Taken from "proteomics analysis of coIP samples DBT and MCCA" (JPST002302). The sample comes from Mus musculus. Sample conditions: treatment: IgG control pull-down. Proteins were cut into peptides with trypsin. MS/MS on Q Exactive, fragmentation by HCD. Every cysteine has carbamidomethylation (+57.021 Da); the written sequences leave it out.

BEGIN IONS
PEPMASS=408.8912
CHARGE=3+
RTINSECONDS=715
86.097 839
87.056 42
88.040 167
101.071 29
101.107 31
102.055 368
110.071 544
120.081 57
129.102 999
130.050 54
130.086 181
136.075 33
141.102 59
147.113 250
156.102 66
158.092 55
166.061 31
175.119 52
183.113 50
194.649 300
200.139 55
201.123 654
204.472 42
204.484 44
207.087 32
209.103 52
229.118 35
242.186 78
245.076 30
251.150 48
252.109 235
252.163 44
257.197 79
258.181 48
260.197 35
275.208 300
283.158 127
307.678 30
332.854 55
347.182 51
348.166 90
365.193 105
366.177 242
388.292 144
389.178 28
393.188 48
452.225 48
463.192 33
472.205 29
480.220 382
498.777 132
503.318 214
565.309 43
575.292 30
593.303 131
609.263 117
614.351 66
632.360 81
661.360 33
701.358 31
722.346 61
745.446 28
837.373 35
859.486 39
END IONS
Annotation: y1 147.113; y2 275.208; y3 388.292; y3(2+) 194.649; y4 503.318; y4(2+) 252.163; y5 632.360; y6 745.446; y7 859.486; y8(2+) 498.777; y8(3+) 332.854; b2 229.118; b3 366.177; b4 480.220; b5 593.303; b6 722.346; b7 837.373; y1-18 129.102; y1-17 130.086; y2-18 257.197; y2-17 258.181; y5-18 614.351; y5-18(2+) 307.678; b3-18 348.166; b4-17 463.192; b5-18 575.292; a1 88.040; a2 201.123; a4 452.225; a5 565.309; internal IK 242.186; internal ED 245.076; internal IH 251.150; internal HN 252.109; internal IHN 365.193; internal NLED 472.205; imm. L/I 86.097; imm. N 87.056; imm. K 101.107; imm. E 102.055; imm. H 110.071
Interpretation: DIHNLEDIKK [0.99]
Formula: C53H89N15O18 | Mass error: +0.6 ppm | Bond coverage: 8 of 9 | Observed mass: 1223.652 Da | Stretches of unproven order: D1-I2